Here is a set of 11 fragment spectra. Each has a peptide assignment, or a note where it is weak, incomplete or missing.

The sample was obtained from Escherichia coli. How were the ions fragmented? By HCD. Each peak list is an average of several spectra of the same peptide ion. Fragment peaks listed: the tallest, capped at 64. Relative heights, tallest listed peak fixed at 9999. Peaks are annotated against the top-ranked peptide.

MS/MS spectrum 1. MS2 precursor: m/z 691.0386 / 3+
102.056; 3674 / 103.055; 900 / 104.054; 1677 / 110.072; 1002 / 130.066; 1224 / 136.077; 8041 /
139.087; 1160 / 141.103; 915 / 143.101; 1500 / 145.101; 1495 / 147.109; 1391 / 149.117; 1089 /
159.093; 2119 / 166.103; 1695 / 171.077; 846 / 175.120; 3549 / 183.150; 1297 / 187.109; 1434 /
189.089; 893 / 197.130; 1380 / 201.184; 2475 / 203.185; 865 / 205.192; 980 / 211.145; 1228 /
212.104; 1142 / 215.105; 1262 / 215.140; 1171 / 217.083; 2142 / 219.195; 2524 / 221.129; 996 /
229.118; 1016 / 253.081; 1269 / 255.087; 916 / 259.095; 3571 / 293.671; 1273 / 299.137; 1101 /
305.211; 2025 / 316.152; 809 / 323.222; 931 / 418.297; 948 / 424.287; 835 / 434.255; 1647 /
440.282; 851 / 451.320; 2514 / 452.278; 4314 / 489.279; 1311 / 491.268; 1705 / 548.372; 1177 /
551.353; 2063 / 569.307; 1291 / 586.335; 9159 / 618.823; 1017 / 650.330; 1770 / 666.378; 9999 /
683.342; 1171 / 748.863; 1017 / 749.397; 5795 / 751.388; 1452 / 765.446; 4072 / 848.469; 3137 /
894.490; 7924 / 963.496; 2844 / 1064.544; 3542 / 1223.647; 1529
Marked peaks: y1 +R 175.120 | y4 +NSL 489.279 | y5 +P 586.335 | y5^2 293.671 | y6 +Y 749.397 | y7 +V 848.469 | y8 +D 963.496 | y9 +T 1064.544 | b1 +(+304.21)-F 452.278 | b2 +V 551.353 | b3 +D 666.378 | b4 +V 765.446 | b5 +E 894.490 | b8 +ITD 1223.647 | y5-17 569.307 | a1 424.287 | int. VD-28 187.109 | int. TD-28 189.089 | int. IT-18 197.130 | int. PN 212.104 | int. VD 215.105 | int. IT 215.140 | int. TD 217.083 | int. VE 229.118 | int. PNS 299.137 | int. TDV 316.152 | immonium E 102.056 | immonium Y 136.077 | cleaved tag 305.211
Possible peptides:
  (+304.21)-FVDVEITDVYPNSLR, 99%
Molecular formula: C87[13C]7H147N22[15N]O29

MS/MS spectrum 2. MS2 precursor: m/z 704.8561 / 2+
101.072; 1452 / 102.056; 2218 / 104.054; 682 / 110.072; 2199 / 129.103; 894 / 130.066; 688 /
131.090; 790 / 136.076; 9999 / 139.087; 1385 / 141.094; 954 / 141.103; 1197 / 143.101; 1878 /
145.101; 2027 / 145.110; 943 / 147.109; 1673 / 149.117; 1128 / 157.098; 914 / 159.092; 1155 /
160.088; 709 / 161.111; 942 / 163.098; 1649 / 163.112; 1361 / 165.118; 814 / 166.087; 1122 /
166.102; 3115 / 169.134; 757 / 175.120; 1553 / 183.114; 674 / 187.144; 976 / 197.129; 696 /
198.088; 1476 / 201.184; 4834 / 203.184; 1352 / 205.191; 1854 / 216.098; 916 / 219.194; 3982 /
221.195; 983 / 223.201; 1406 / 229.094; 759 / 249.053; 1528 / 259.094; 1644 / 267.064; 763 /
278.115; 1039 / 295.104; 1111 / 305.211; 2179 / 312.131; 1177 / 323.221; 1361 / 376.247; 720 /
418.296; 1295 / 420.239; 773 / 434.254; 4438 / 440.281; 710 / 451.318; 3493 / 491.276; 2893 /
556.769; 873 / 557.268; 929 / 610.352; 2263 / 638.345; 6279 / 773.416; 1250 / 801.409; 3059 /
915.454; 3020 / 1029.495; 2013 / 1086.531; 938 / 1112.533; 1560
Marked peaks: y1 +F 166.087 | b1 +(+304.21)-E 434.254 | b2 +G 491.276 | b3 +F 638.345 | b4 +Y 801.409 | b5 +N 915.454 | b6 +N 1029.495 | b7-18 1112.533 | a3 610.352 | a4 773.416 | immonium E 102.056 | immonium Y 136.076 | cleaved tag 305.211
Possible peptides:
  (+304.21)-EGFYNNTIF, 99%
Molecular formula: C59[13C]7H93N14[15N]O19

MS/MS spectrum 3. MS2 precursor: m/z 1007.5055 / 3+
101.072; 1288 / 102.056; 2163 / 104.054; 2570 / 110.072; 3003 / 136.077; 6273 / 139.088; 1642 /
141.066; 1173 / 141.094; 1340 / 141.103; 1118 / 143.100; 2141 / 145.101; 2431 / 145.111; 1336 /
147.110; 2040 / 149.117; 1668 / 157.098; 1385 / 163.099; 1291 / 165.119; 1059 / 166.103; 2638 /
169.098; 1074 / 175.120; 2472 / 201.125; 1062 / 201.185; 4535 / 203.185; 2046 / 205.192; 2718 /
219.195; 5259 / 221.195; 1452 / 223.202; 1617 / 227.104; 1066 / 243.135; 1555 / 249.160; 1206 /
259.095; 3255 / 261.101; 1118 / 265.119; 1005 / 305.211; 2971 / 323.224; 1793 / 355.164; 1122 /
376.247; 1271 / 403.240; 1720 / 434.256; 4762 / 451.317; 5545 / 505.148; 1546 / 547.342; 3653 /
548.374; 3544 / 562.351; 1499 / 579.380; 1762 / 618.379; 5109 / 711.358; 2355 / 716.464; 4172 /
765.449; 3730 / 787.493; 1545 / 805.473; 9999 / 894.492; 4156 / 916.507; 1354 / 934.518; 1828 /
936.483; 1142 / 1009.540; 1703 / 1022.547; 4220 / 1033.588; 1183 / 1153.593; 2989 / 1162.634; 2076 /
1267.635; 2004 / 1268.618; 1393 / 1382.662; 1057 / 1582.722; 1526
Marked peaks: y1 +K(+304.21) 451.317 | y2 +Q 579.380 | y4 +PE 805.473 | y4^2 403.240 | y5 +E 934.518 | y6 +V 1033.588 | y7 +E 1162.634 | b1 +(+304.21)-E 434.256 | b2 +L 547.342 | b3 +A 618.379 | b4 +F 765.449 | b5 +E 894.492 | b6 +Q 1022.547 | b7 +M 1153.593 | b8 +N(+0.98) 1268.618 | b9 +N 1382.662 | y2-17 562.351 | y5-18 916.507 | int. EP 227.104 | int. IE 243.135 | int. PEQ 355.164 | immonium Q 101.072 | immonium E 102.056 | immonium M 104.054 | immonium Y 136.077 | cleaved tag 305.211
Possible peptides:
  (+304.21)-ELAFEQMN(+0.98)NAEYIEVEPEQK(+304.21), 55%
  (+304.21)-ELAFEQMNN(+0.98)AEYIEVEPEQK(+304.21), 45%

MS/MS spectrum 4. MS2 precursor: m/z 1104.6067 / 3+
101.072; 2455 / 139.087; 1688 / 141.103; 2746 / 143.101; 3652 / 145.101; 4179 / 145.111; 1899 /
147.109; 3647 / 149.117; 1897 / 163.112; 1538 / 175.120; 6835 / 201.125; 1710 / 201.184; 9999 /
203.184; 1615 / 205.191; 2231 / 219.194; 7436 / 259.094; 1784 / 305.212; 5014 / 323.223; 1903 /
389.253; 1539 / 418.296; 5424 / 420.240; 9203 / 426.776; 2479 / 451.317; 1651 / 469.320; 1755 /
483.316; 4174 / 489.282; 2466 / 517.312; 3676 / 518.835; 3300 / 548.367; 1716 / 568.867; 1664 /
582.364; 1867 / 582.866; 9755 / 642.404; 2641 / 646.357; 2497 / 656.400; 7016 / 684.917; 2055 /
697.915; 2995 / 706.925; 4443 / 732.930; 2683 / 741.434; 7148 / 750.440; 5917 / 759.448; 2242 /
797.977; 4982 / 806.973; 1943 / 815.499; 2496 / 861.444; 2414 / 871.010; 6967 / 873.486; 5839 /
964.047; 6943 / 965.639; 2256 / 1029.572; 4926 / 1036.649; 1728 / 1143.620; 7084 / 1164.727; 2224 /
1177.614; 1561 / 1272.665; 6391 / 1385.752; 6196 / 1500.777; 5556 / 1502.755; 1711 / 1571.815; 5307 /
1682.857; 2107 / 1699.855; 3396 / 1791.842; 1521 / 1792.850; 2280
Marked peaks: y1 +R 175.120 | y3 +TI 389.253 | y4 +Q 517.312 | y5 +E 646.357 | y6 +L 759.448 | y7 +N 873.486 | y9 +GV 1029.572 | y10 +N 1143.620 | y11 +E 1272.665 | y12 +L 1385.752 | y13 +D 1500.777 | y14 +A 1571.815 | y15 +Q 1699.855 | b1 +(+304.21)-D 420.240 | b2^2 +K(+304.21) 426.776 | b3 +L 965.639 | b3^2 483.316 | b4^2 +A 518.835 | b5 +Q 1164.727 | b5^2 582.866 | b6^2 +F 656.400 | b7^2 +T 706.925 | b8^2 +S 750.440 | b9^2 +L 806.973 | b10^2 +Q 871.010 | b12^2 +AD 964.047 | y6-18 741.434 | y15-17 1682.857 | b7-18^2 697.915 | b9-18^2 797.977 | int. SL 201.125 | immonium Q 101.072 | cleaved tag 305.212
Possible peptides:
  (+304.21)-DK(+304.21)LAQFTSLQADLENGVNLEQTIR, 99%
Molecular formula: C130[13C]14H239N39[15N]2O47

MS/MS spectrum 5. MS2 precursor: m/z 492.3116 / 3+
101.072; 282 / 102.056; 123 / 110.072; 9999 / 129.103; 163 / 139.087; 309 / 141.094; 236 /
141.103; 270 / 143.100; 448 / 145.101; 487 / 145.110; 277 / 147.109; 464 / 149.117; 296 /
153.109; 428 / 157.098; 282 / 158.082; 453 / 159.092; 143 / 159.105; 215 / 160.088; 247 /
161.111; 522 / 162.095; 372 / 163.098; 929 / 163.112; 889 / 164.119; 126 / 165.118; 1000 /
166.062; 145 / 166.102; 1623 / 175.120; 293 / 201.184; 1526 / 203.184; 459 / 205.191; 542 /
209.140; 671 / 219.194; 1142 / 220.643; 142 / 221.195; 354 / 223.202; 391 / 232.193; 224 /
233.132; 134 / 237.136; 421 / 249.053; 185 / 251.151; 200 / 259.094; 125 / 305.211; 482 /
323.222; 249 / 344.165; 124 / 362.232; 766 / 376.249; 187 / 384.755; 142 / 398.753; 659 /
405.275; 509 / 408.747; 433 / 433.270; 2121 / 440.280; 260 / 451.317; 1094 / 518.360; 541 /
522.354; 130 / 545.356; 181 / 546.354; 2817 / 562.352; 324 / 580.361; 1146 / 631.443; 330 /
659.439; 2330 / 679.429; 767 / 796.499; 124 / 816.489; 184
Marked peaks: y1 +K(+304.21) 451.317 | y2 +E 580.361 | y3 +V 679.429 | y4 +H 816.489 | y4^2 408.747 | b1 +(+304.21)-G 362.232 | b2 +A 433.270 | b3 +L 546.354 | b4 +L 659.439 | b5 +H 796.499 | b5^2 398.753 | y2-18 562.352 | a2 405.275 | a3 518.360 | a4 631.443 | int. HV-28 209.140 | int. HV 237.136 | int. LH 251.151 | immonium E 102.056 | immonium H 110.072 | cleaved tag 305.211
Possible peptides:
  (+304.21)-GALLHVEK(+304.21), 99%
Molecular formula: C53[13C]14H115N17[15N]2O17

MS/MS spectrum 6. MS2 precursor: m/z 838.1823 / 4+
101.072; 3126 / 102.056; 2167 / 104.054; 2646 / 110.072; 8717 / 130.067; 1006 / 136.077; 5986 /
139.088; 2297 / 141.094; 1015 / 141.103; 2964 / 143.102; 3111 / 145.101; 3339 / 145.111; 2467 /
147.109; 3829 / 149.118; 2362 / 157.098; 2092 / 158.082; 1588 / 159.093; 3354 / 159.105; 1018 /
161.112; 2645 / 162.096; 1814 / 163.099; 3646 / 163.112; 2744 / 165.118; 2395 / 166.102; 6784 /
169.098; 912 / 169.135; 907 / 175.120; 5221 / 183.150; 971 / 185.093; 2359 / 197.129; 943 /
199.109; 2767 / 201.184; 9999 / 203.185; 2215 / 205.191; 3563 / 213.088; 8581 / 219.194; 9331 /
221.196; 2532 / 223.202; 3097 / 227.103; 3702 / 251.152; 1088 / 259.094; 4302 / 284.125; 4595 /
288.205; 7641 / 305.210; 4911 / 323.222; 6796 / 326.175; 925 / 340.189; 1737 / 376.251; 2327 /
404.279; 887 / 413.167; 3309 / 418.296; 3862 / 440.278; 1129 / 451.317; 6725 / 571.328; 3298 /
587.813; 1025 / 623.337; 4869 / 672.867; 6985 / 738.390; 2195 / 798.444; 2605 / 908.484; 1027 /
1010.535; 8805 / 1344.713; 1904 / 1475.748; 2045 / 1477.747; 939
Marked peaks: y1 +R 175.120 | y2 +L 288.205 | y5 +PAD 571.328 | y7 +IN 798.444 | y9 +PD 1010.535 | b1 +(+304.21)-I 418.296 | b8^2 587.813 | b9^2 +A 623.337 | b10 +V 1344.713 | b10^2 672.867 | b11 +M 1475.748 | b11^2 738.390 | int. PDA 284.125 | int. LPD 326.175 | int. PEL 340.189 | int. PDAE 413.167 | immonium E 102.056 | immonium M 104.054 | immonium H 110.072 | cleaved tag 305.210
Possible peptides:
  (+304.21)-IHTSAC(+57.02)TVAVMPELPDAELPDINPADLR, 90%
Molecular formula: C138[13C]7H237N38[15N]O47S2

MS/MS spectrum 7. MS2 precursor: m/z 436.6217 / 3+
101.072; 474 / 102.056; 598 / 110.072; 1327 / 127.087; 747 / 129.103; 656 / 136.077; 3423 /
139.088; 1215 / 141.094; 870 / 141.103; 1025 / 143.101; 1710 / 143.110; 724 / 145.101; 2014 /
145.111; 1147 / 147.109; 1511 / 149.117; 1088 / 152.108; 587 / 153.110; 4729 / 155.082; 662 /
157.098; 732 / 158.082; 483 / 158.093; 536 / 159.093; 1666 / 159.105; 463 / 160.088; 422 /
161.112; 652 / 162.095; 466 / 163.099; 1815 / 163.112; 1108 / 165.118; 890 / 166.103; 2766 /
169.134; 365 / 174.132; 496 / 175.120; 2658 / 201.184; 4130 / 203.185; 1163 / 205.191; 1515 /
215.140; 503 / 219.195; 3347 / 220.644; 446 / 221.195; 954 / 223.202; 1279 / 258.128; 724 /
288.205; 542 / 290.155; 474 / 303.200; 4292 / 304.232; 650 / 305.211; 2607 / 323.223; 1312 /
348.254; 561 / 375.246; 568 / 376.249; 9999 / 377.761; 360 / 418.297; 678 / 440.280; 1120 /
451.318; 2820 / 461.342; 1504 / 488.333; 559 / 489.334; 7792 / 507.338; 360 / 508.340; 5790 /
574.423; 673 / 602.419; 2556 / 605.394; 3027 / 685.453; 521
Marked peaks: y1 +K(+304.21) 451.318 | y2 +G 508.340 | y3 +P 605.394 | y3^2 303.200 | b1 +(+304.21)-A 376.249 | b2 +L 489.334 | b3 +L 602.419 | b4-18 685.453 | a1 348.254 | a2 461.342 | a3 574.423 | cleaved tag 305.211
Possible peptides:
  (+304.21)-ALLTPGK(+304.21), 99%
Molecular formula: C46[13C]14H106N14[15N]2O15

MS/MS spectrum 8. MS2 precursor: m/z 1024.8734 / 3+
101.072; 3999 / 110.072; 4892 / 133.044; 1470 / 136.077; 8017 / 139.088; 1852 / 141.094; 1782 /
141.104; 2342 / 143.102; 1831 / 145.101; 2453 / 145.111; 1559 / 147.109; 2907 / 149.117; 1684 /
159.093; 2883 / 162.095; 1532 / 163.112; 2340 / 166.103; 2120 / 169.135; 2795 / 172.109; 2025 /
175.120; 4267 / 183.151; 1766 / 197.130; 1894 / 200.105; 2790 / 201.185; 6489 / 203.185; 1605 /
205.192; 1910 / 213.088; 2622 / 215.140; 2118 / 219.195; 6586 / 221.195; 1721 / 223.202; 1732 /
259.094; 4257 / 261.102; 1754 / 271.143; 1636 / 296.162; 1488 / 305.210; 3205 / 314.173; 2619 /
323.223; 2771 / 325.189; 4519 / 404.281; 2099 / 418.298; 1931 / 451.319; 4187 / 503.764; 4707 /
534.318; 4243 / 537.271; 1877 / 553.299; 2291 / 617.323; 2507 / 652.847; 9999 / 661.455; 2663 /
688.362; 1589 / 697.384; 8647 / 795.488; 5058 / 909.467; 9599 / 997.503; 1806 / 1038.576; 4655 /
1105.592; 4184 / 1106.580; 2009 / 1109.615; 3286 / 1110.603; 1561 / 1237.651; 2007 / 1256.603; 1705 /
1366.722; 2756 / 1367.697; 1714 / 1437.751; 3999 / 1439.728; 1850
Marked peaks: y1 +R 175.120 | y7 795.488 | y10 +GAD 1038.576 | y11 +A 1109.615 | y13 +EQ 1366.722 | y14 +A 1437.751 | b3 +(+304.21)-GTA 534.318 | b4 +Y 697.384 | b6 +PD 909.467 | b8 +PV 1105.592 | int. AGA 200.105 | int. QAA 271.143 | int. IAE-18 296.162 | int. IAE 314.173 | int. PVQ 325.189 | int. PDPVQ 537.271 | immonium Q 101.072 | immonium H 110.072 | immonium Y 136.077 | cleaved tag 305.210 | b8 13C 1106.580 | y11 13C 1110.603
Possible peptides:
  (+304.21)-GTAYPDPVQAAFIAEQAGADGITVHLR, 90%
Molecular formula: C130[13C]7H214N37[15N]O42

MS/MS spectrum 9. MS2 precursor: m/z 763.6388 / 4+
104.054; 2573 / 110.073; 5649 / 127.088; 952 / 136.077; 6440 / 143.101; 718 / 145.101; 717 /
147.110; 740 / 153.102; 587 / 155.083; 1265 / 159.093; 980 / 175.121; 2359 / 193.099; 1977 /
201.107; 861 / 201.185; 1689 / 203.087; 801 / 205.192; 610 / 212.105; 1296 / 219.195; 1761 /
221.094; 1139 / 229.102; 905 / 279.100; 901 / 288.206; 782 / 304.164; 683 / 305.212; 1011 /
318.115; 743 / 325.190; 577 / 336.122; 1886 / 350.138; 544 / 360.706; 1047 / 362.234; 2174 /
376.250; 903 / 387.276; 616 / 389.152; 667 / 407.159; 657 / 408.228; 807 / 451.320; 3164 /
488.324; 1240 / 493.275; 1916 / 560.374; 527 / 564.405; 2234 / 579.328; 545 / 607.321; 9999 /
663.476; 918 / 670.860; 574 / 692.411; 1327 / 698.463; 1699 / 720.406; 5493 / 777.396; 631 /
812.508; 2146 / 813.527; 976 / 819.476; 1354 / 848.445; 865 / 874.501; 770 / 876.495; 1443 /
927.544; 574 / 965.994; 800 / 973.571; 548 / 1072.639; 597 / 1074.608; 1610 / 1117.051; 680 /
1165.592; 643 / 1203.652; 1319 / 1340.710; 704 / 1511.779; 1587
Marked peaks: y1 +R 175.121 | y2 +L 288.206 | y3 +V 387.276 | y4 +T 488.324 | y6 +PL 698.463 | y7 +N 812.508 | y8 +D 927.544 | y9 +F 1074.608 | y10 +E 1203.652 | y11 +H 1340.710 | y11^2 670.860 | y13 +GN 1511.779 | y15^2 +AI 848.445 | y20^2 1117.051 | b1 +(+304.21)-G 362.234 | b2 +M 493.275 | b3 +N 607.321 | b4 +L 720.406 | b5 +V 819.476 | b6 +G 876.495 | a3 579.328 | a4 692.411 | int. GY-28 193.099 | int. AM 203.087 | int. NP 212.105 | int. GY 221.094 | int. YD 279.100 | int. DAM 318.115 | int. NPL 325.190 | int. GYD 336.122 | int. YDA 350.138 | int. DAMA 389.152 | int. GYDA 407.159 | immonium M 104.054 | immonium H 110.073 | immonium Y 136.077 | cleaved tag 305.212
Possible peptides:
  (+304.21)-GMNLVGYDAMAIGNHEFDNPLTVLR, 99%
Molecular formula: C127[13C]7H211N36[15N]O40S2

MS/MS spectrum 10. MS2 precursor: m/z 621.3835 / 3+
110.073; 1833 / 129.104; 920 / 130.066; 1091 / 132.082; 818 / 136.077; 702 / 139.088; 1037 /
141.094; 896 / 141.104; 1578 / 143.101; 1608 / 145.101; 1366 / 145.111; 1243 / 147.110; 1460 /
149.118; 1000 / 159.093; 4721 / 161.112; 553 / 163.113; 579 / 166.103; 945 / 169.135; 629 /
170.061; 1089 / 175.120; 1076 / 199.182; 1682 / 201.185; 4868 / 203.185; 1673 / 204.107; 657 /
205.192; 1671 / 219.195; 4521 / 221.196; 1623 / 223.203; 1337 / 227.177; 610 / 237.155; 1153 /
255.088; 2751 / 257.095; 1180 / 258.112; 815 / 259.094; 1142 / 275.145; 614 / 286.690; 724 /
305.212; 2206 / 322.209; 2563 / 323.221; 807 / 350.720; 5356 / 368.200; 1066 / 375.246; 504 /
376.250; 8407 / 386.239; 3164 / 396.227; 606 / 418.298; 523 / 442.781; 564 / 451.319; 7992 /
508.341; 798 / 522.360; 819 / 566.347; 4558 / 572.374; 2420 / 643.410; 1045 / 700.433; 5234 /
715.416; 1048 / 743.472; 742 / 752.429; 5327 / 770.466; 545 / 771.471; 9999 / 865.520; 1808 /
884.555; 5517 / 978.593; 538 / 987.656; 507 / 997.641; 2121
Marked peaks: y1 +K(+304.21) 451.319 | y2 +D 566.347 | y3 +W 752.429 | y4 +I 865.520 | y5 +L 978.593 | b1 +(+304.21)-A 376.250 | b3 +PV 572.374 | b4 +A 643.410 | b5 +G 700.433 | b6 +A 771.471 | b7 +L 884.555 | b8 +L 997.641 | y3-17^2 368.200 | a6 743.472 | int. LL-28 199.182 | int. LL 227.177 | int. PVAGA 396.227 | immonium W 159.093 | cleaved tag 305.212
Possible peptides:
  (+304.21)-APVAGALLIWDK(+304.21), 99%
Molecular formula: C74[13C]14H144N20[15N]2O21

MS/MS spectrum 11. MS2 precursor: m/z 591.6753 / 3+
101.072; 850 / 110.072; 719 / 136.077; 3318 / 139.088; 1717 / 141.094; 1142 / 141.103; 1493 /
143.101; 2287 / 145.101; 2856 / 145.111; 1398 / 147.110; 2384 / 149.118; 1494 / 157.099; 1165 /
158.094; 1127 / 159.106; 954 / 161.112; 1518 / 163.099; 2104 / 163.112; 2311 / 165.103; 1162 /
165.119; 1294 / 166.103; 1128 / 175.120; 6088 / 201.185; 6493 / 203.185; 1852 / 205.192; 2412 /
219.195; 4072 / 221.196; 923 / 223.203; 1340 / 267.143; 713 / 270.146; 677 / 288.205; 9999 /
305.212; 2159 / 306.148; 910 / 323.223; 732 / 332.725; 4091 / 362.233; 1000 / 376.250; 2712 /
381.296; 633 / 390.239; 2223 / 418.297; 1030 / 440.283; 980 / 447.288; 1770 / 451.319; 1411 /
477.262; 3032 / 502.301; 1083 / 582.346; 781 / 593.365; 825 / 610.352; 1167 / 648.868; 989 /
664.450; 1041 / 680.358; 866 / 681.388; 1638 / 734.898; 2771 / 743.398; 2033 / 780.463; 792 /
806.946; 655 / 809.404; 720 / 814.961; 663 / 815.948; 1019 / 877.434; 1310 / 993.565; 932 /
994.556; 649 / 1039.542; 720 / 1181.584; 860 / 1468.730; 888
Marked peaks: y1 +R 175.120 | y3 +GK(+304.21) 664.450 | y3^2 332.725 | y4^2 +D 390.239 | y6 +VD 993.565 | y8^2 +AV 582.346 | b1 +(+304.21)-A 376.250 | b2 +A 447.288 | b3 +Y 610.352 | b4 +A 681.388 | b5 +V 780.463 | b7 +VD 994.556 | y1-17 158.094 | int. AYA 306.148 | immonium Y 136.077 | cleaved tag 305.212
Possible peptides:
  (+304.21)-AAYAVVDDGK(+304.21)R, 99%
Molecular formula: C64[13C]14H129N21[15N]2O23